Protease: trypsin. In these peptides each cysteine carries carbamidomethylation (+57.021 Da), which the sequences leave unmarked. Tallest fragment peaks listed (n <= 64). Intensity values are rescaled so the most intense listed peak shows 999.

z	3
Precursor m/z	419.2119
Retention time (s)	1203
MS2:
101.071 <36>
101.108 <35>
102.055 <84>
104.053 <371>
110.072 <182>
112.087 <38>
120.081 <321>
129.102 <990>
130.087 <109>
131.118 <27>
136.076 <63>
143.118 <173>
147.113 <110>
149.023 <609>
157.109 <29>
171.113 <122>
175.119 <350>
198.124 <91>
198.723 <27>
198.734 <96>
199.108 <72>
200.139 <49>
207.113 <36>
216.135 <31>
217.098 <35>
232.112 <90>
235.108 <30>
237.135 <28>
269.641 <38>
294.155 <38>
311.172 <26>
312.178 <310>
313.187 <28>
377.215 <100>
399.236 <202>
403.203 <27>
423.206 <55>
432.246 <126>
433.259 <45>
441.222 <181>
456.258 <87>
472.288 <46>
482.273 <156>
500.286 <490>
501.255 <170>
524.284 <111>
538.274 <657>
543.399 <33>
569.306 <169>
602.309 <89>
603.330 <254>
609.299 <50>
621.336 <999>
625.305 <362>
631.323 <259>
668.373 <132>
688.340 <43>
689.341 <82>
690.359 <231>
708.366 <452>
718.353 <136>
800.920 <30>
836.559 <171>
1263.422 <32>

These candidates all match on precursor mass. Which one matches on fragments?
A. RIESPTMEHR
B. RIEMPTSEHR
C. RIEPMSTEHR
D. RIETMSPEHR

D: RIETMSPEHR.

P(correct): 0.99
Fragment annotation:
* 175.119 = y1
* 312.178 = y2
* 441.222 = y3
* 538.274 = y4
* 269.641 = y4^2
* 625.305 = y5
* 399.236 = b3
* 500.286 = b4
* 631.323 = b5
* 718.353 = b6
* 157.109 = y1-H2O
* 423.206 = y3-H2O
* 482.273 = b4-H2O
* 472.288 = a4
* 603.330 = a5
* 690.359 = a6
* 102.055 = immonium E
* 104.053 = immonium M
* 110.072 = immonium H
* 112.087 = immonium R-NH3